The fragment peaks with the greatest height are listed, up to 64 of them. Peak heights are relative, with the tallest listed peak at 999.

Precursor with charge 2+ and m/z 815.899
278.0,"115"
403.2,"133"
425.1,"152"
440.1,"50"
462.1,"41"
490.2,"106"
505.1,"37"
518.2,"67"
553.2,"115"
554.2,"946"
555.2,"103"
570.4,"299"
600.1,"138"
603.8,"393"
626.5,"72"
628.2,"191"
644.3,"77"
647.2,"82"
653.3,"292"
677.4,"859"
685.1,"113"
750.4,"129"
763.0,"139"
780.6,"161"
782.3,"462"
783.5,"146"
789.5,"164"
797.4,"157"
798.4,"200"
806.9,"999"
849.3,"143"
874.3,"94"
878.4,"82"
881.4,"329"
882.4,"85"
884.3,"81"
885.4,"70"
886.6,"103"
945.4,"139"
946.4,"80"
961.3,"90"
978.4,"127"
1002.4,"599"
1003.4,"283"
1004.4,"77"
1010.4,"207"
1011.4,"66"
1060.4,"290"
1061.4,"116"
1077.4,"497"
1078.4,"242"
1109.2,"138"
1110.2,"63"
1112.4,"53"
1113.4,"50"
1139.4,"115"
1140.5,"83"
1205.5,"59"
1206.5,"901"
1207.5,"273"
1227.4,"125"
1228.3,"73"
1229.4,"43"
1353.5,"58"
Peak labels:
- 278.0: b2
- 425.1: b3
- 440.1: y3-NH3
- 505.1: b4-NH3
- 554.2: y4
- 555.2: y4 M+1
- 603.8: y10^2+
- 653.3: y5
- 677.4: y11^2+
- 750.4: b6
- 782.3: y6
- 783.5: y6 M+1
- 806.9: p-H2O^2+
- 849.3: b7
- 881.4: y7
- 882.4: y7 M+1
- 961.3: b8-NH3
- 978.4: b8
- 1010.4: y8
- 1011.4: y8 M+1
- 1060.4: b9-NH3
- 1061.4: b9-NH3 M+1
- 1077.4: b9
- 1078.4: b9 M+1
- 1206.5: y10
- 1207.5: y10 M+1
- 1353.5: y11
Candidate peptides:
#1 YNFPVEVEVPM(+15.99)ER(+6.02), 99%
Mods: oxidation on M11 and a heavy SILAC label on R13; Calculated mass: 1629.7804 Da; Cleavages seen: 7 of 12; Protein match: DNA-dependent protein kinase catalytic subunit (PRKDC, P78527); Location: 1988-2000; Taxon: Homo sapiens; Observed mass: 1629.783 Da; Order not fixed by the main ion series: Y1-N2, P4-V5, P10-R13

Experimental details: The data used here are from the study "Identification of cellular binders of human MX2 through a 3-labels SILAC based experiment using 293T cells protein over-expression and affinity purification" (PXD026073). Taxonomy: Homo sapiens. Conditions of this sample: strain: 293T; material: cell lysate; extract: streptavidin affinity purification. Proteins were subjected to digestion with trypsin. The spectra were recorded on LTQ Orbitrap Velos. Fragment tolerance: 0.5 m/z.